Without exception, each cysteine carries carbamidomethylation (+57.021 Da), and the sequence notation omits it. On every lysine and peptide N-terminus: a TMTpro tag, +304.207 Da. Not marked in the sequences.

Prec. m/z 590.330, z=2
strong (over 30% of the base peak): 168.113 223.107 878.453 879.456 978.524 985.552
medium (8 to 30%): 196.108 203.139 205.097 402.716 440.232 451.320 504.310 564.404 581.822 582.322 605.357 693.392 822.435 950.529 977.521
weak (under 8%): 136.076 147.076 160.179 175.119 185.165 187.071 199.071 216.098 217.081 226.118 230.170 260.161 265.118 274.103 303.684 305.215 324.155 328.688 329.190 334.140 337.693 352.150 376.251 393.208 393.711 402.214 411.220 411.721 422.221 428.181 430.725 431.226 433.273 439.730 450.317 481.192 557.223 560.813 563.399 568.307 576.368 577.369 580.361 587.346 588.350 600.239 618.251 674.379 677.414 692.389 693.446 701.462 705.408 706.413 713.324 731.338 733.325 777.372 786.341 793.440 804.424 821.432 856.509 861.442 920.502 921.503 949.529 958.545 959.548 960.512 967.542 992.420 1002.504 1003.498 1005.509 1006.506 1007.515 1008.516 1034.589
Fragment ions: 203.139 = y2, 376.251 = b1, 433.273 = b2, 504.310 = b3, 605.357 = b4, 692.389 = b5, 821.432 = b6, 878.453 = b7, 977.521 = b8, 587.346 = b4-H2O, 674.379 = b5-H2O, 793.440 = a6, 949.529 = a8, 581.822 = precursor-NH3++, 305.215 = tag ion, 582.322 = precursor-NH3++ 13C
Hits:
  AGATSEGVLA 0.99
PTMs: only the fixed ones; Formula: C44[13C]7H87N11[15N]2O18; Theoretical neutral mass: 1178.6468 Da; Matched intensity: 23%; Backbone bonds with an ion: 8 of 9; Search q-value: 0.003; Source protein: Cytoplasmic dynein 1 light intermediate chain 1 (Dync1li1, Q8R1Q8); Measured neutral mass: 1178.645 Da; Cleavage: one end was not made by the enzyme; Residues the ladder does not order: L9-A10

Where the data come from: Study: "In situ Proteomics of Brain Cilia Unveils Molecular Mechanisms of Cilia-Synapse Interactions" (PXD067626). The sample derives from Mus musculus. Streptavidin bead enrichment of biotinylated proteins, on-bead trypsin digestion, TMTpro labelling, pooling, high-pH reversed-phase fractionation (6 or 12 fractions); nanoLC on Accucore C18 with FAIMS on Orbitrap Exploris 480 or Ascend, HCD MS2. Experimental condition: extract: streptavidin-enriched biotinylated proteins; fraction: fraction 2. Digestion enzyme: trypsin. Acquired with HCD fragmentation.